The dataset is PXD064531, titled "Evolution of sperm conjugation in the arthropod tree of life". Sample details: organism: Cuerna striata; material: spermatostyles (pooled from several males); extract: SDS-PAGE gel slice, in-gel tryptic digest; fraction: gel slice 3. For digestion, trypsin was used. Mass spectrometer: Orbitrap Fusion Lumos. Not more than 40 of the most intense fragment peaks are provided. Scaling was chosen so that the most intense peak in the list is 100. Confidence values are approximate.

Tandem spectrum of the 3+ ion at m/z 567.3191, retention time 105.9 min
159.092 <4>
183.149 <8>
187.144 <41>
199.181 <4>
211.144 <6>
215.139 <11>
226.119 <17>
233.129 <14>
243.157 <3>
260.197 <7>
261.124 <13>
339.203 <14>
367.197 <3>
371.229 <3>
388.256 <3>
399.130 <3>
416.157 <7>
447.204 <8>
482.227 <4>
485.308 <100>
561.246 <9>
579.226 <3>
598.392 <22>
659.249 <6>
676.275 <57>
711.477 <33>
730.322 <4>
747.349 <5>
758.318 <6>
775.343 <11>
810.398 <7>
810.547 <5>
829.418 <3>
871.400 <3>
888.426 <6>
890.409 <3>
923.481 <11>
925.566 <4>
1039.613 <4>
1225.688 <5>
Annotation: 260.197: y2, 388.256: y3, 485.308: y4, 243.157: y4^2, 598.392: y5, 711.477: y6, 810.547: y7, 925.566: y8, 1039.613: y9, 1225.688: y10, 215.139: b2, 890.409: b7, 371.229: y3-NH3, 187.144: a2, 183.149: internal-LP-CO, 211.144: internal-LP, 226.119: internal-PQ, 233.129: internal-PY-CO, 261.124: internal-PY, 339.203: internal-IPQ, 416.157: internal-WND, 447.204: internal-PYW, 561.246: internal-PYWN, 676.275: internal-PYWND, 775.343: internal-PYWNDV, 159.092: imm W
What it could be:
- TLPYWNDVIIPQLK, confident, 99%
Modifications: none
Monoisotopic mass: 1698.9345 Da
Error: +0.6 ppm
Intensity explained: 86%
Bond coverage: 10 of 13
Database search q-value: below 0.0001
Precursor neutral mass: 1698.935 Da
Order not fixed by the main ion series: T1-L2, P3-Y4, L13-K14